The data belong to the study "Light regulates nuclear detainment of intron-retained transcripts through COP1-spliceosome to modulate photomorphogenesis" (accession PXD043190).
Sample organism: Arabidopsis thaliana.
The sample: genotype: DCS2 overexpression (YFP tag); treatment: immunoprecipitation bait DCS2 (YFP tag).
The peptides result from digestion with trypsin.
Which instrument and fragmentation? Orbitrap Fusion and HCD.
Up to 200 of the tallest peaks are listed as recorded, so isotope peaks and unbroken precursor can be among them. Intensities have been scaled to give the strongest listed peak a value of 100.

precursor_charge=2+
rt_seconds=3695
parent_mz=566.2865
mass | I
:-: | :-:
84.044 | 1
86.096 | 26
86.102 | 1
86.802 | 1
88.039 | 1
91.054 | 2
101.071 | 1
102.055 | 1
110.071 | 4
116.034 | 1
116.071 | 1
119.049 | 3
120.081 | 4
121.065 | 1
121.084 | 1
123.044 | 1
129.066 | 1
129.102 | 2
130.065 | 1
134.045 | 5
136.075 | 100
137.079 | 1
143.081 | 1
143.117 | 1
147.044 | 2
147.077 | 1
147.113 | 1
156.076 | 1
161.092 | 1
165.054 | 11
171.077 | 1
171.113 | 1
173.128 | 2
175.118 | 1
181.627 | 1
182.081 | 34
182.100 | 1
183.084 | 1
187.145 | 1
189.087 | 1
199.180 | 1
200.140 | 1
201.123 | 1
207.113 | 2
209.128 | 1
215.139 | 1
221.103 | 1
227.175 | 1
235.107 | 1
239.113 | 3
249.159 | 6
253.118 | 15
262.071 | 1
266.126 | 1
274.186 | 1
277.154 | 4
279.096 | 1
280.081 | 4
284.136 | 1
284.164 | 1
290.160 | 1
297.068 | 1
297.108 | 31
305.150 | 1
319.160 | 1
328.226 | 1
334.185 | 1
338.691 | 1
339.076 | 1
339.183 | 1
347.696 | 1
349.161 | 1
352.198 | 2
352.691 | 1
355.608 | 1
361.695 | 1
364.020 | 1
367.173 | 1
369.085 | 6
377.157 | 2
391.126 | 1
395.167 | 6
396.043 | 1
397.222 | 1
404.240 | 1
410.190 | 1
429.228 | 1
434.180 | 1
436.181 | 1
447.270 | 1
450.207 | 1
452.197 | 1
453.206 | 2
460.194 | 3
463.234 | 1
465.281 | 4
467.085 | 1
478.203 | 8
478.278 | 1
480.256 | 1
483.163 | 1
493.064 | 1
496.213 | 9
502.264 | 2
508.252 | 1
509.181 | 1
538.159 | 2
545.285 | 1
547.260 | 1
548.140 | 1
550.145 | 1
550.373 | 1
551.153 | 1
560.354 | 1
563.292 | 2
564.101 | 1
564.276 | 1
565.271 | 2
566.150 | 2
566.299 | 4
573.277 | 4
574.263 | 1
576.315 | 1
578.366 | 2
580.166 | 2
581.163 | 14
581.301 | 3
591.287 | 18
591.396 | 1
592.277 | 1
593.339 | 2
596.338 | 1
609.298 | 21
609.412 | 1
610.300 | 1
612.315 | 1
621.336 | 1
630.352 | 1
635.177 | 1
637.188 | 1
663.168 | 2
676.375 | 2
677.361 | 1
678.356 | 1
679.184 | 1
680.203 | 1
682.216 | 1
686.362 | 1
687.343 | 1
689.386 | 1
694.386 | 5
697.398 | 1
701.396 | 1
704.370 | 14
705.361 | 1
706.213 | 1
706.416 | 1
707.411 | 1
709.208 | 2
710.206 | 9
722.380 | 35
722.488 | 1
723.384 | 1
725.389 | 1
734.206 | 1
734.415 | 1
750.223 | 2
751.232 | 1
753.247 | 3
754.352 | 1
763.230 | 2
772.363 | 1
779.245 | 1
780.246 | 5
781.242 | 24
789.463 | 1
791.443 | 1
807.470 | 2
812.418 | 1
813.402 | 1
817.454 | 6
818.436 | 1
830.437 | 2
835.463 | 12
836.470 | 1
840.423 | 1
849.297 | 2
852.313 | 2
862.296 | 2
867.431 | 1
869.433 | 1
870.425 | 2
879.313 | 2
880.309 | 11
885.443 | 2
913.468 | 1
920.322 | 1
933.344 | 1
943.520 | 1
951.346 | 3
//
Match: EQHTLIIYD
Estimated confidence: secure
Modifications: none
Formula: C51H78N12O17
Monoisotopic mass: 1130.5608 Da
Precursor error: -2.1 ppm
Explained intensity: 54%
Bonds covered: 6 of 8
Protein: ATP synthase subunit alpha, chloroplastic (atpA, P56757)
Organism: Arabidopsis thaliana
Specificity: one end was not made by the enzyme
Order not fixed by the main ion series: E1-H3
Ions assigned: 134.045: y1 +D, 297.108: y2 +Y, 410.190: y3 +I, 395.167: b3 +EQH, 496.213: b4 +T, 609.298: b5 +L, 305.150: b5 2+, 722.380: b6 +I, 361.695: b6 2+, 835.463: b7 +I, 116.034: y1-H2O, 279.096: y2-H2O, 377.157: b3-H2O, 478.203: b4-H2O, 591.287: b5-H2O, 592.277: b5-NH3, 704.370: b6-H2O, 705.361: b6-NH3, 352.691: b6-H2O 2+, 817.454: b7-H2O, 818.436: b7-NH3, 102.055: a1, 367.173: a3, 581.301: a5, 694.386: a6, 807.470: a7, 187.145: internal TL-CO, 199.180: internal LI-CO, 215.139: internal TL, 221.103: internal HT-H2O, 227.175: internal LI, 239.113: internal HT, 249.159: internal IY-CO, 266.126: internal QH, 277.154: internal IY, 334.185: internal HTL-H2O, 352.198: internal HTL, 465.281: internal HTLI, 480.256: internal QHTL, 84.044: immonium E-H2O, 86.096: immonium L/I, 88.039: immonium D, 101.071: immonium Q, 110.071: immonium H, 136.075: immonium Y, 137.079: immonium Y iso1, 610.300: b5 iso1, 723.384: b6 iso1, 836.470: b7 iso1